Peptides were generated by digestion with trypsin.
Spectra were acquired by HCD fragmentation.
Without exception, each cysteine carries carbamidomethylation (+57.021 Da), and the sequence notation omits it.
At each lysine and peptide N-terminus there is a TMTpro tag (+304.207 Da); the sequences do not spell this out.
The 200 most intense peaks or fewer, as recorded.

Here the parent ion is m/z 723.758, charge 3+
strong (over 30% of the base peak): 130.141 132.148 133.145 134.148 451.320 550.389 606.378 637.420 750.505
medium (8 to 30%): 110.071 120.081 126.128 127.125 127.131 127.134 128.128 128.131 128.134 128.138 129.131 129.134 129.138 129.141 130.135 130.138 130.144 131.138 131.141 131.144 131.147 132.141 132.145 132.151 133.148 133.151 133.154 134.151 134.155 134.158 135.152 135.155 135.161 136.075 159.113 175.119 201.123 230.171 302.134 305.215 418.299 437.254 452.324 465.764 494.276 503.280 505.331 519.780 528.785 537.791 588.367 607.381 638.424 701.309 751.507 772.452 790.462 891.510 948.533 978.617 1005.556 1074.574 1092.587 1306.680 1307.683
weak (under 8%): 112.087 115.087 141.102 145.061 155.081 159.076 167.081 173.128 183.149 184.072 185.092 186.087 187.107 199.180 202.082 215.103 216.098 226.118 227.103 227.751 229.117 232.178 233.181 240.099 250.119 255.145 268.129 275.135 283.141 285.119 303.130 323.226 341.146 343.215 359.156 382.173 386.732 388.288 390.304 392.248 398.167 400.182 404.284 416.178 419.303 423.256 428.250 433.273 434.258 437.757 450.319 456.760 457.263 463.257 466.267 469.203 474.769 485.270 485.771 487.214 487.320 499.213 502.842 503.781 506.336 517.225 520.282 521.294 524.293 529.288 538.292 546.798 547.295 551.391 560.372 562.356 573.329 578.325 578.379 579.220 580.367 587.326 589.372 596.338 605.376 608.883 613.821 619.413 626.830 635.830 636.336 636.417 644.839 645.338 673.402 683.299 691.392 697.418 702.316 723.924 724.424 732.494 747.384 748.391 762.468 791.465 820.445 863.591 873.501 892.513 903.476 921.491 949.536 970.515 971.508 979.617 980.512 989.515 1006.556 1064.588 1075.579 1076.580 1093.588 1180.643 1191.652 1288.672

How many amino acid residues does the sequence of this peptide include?
A total of 16 residues.

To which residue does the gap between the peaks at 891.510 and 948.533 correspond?
Delta = 57.023; match: glycine (G) (residue mass 57.021).

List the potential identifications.
- LSTPSTGGSVDIISVK	99%

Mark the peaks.
451.320: y1 +K
550.389: y2 +V
637.420: y3 +S
750.505: y4 +I
863.591: y5 +I
978.617: y6 +D
418.299: b1 +L
505.331: b2 +S
606.378: b3 +T
790.462: b5 +PS
891.510: b6 +T
948.533: b7 +G
1005.556: b8 +G
1092.587: b9 +S
1191.652: b10 +V
1306.680: b11 +D
619.413: y3-H2O
732.494: y4-H2O
487.320: b2-H2O
588.367: b3-H2O
772.452: b5-H2O
873.501: b6-H2O
1074.574: b9-H2O
1288.672: b11-H2O
390.304: a1
578.379: a3
762.468: a5
1064.588: a9
145.061: internal-GS
159.076: internal-TG
159.113: internal-SV-CO
167.081: internal-PS-H2O
173.128: internal-IS-CO
184.072: internal-GGS-H2O
185.092: internal-PS
187.107: internal-SV
201.123: internal-IS
202.082: internal-GGS
215.103: internal-VD
216.098: internal-TGG
229.117: internal-DI
302.134: internal-SVD
303.130: internal-STGG
359.156: internal-GSVD
400.182: internal-PSTGG
487.214: internal-PSTGGS
305.215: whole tag
126.128: tag reporter
127.125: tag reporter
127.131: tag reporter
127.134: tag reporter
128.128: tag reporter
128.131: tag reporter
128.134: tag reporter
128.138: tag reporter
129.131: tag reporter
129.134: tag reporter
129.138: tag reporter
129.141: tag reporter
130.135: tag reporter
130.138: tag reporter
130.141: tag reporter
130.144: tag reporter
131.138: tag reporter
131.141: tag reporter
131.144: tag reporter
131.147: tag reporter
132.141: tag reporter
132.145: tag reporter
132.148: tag reporter
132.151: tag reporter
133.145: tag reporter
133.148: tag reporter
133.151: tag reporter
133.154: tag reporter
134.148: tag reporter
134.151: tag reporter
134.155: tag reporter
134.158: tag reporter
135.152: tag reporter
135.155: tag reporter
135.161: tag reporter
419.303: b1 isotope
452.324: y1 isotope
506.336: b2 isotope
551.391: y2 isotope
589.372: b3-H2O isotope
607.381: b3 isotope
638.424: y3 isotope
751.507: y4 isotope
791.465: b5 isotope
892.513: b6 isotope
949.536: b7 isotope
979.617: y6 isotope
1006.556: b8 isotope
1075.579: b9-H2O isotope
1076.580: b9-H2O 2nd isotope
1093.588: b9 isotope
1307.683: b11 isotope

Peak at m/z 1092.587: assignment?
m/z 1092.587 is labelled b9, which refers to the first 9 residues (LSTPSTGGS), charge 1+.

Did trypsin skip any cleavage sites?
Zero missed sites.

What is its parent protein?
Nucleosome-remodeling factor subunit BPTF (BPTF, Q12830), residues 1761 to 1776.